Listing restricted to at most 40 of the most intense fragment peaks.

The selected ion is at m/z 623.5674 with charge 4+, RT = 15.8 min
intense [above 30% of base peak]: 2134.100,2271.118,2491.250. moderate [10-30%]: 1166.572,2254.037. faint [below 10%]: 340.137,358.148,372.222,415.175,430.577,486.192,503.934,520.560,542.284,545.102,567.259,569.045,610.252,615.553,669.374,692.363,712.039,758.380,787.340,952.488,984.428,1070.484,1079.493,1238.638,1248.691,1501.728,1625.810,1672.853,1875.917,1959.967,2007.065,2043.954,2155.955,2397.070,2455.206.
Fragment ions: 567.259: y4; 787.340: y6 +YG; 542.284: y13³⁺; 2134.100: y18; 712.039: y18³⁺; 2271.118: y19 +H; 358.148: b3 +GYH; 415.175: b4 +G; 340.137: b3-H2O; 2491.250: precursor
Candidates, best first:
1. GYHGAPQRPYKPRPVYGYNDR - 90%
Mods: none
Elemental formula: C113H163N35O30
Calculated mass: 2490.2305 Da
Precursor mass error: +4.0 ppm
Matched intensity: 69%
Bonds covered: 6 of 20
Source protein: Uncharacterized protein (SAMN05444388_11023, A0A1M5SJM9)
Location: 115-135
Organism: Flavobacterium johnsoniae
Neutral mass: 2490.240 Da

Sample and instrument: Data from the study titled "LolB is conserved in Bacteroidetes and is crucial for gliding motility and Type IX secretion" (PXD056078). Sample species: Flavobacterium johnsoniae. Proteins were digested with trypsin. Data were collected on timsTOF Pro.